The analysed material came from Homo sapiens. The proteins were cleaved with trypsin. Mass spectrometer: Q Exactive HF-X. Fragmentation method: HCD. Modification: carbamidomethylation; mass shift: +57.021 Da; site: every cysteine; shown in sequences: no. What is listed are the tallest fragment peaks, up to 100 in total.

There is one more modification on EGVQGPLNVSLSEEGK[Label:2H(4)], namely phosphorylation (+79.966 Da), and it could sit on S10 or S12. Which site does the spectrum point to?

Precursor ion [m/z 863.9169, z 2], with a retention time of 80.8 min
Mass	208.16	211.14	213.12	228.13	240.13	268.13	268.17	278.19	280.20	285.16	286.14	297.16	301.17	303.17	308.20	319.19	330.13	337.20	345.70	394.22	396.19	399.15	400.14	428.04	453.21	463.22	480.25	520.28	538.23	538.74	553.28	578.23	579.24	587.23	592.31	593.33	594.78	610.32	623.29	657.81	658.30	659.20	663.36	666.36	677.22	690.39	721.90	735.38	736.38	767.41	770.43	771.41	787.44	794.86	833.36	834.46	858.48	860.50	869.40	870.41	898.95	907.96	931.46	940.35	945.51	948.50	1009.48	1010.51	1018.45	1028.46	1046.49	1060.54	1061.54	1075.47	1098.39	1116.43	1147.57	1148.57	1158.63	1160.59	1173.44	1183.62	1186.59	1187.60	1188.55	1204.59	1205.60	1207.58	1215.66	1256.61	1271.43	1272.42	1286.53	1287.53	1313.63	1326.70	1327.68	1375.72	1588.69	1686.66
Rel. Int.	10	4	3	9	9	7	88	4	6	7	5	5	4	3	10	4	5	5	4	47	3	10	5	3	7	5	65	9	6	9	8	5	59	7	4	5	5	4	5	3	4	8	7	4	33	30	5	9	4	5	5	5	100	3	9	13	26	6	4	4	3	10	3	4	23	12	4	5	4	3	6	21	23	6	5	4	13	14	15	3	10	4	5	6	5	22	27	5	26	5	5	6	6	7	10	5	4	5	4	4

With the modification at S10, the peptide reads EGVQGPLNVS[Phospho]LSEEGK[Label:2H(4)]. Compatible with y(5) at 553.28 and y(6) at 666.36: S10. Not compatible: S12.

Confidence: 99%
Peak assignments: 208.16 y(2), 268.13 b(3)-H2O, 286.14 b(3), 319.19 y(3)-H2O, 337.20 y(3), 396.19 b(4)-H2O, 453.21 b(5)-H2O, 553.28 y(5), 666.36 y(6), 721.90 y(14)-H3PO4++, 735.38 y(7)-H3PO4, 833.36 y(7), 834.46 y(8)-H3PO4, 948.50 y(9)-H3PO4, 1028.46 y(9)-H2O, 1046.49 y(9), 1158.63 y(11)-H3PO4, 1215.66 y(12)-H3PO4, 1256.61 y(11), 1313.63 y(12)